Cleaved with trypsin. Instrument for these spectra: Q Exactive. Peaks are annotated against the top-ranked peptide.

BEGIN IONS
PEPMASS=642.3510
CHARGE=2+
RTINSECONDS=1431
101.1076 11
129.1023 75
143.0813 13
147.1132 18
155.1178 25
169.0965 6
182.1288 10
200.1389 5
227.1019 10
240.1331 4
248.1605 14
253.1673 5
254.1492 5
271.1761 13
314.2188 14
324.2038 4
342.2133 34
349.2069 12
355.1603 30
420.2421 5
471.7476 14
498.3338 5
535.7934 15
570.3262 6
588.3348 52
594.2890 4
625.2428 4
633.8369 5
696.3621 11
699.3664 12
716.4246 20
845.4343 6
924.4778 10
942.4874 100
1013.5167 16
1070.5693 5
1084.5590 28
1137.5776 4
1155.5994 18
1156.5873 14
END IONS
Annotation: 147.11 -> y1 +K, 699.37 -> y7, 942.49 -> y10 +TAA, 471.75 -> y10++, 1013.52 -> y11 +A, 1084.56 -> y12 +A, 1155.60 -> y13 +A, 200.14 -> b2 +KA, 271.18 -> b3 +A, 342.21 -> b4 +A, 129.10 -> y1-H2O, 924.48 -> y10-H2O, 182.13 -> b2-H2O, 253.17 -> b3-H2O, 254.15 -> b3-NH3, 324.20 -> b4-H2O, 101.11 -> a1, 314.22 -> a4, 633.84 -> precursor-NH3++, 143.08 -> int. AA
Peptide call: KAAATAAASGE[Methyl]PPK, 30%; or KAAAASRQHSTR, 5%
Precursor neutral mass: 1282.687 Da